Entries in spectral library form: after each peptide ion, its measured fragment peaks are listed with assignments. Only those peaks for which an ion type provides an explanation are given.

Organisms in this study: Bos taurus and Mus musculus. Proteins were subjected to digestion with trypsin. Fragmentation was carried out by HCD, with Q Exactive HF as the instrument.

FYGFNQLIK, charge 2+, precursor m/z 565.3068
84.081(4) = imm K-NH3
86.097(52) = imm L/I
120.081(100) = imm F
129.102(6) = y(1)-H2O+
130.086(5) = y(1)-NH3+
136.076(80) = imm Y
147.113(12) = y(1)+
199.180(40) = internal LI-CO
227.175(40) = internal LI
243.109(14) = internal NQ
260.197(5) = y(2)+
283.144(61) = a(2)+
311.137(6) = b(2)+
319.139(6) = internal GFN
356.190(5) = internal NQL
373.281(6) = y(3)+
447.198(7) = internal GFNQ
615.378(7) = y(5)+
819.472(30) = y(7)+
982.531(5) = y(8)+
Confidence: secure

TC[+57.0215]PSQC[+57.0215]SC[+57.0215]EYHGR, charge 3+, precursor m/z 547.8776
133.043(25) = imm C(cam)
157.097(41) = internal PS-CO
175.119(35) = y(1)+
185.092(16) = internal PS
198.088(15) = internal SQ-H2O
216.098(23) = internal SQ
232.140(77) = y(2)+
234.091(31) = a(2)+
262.086(94) = b(2)+
369.198(62) = y(3)+
473.179(13) = internal C[+57.0215]PSQ
532.262(58) = y(4)+
589.727(22) = y(9)-H2O++
590.219(31) = y(9)-NH3++
642.251(24) = y(10)++
661.306(33) = y(5)+
690.772(45) = y(11)++
821.325(66) = y(6)+
908.363(93) = y(7)+
1068.401(100) = y(8)+
1179.418(17) = y(9)-NH3+
1196.448(22) = y(9)+
1283.492(58) = y(10)+
Confidence: secure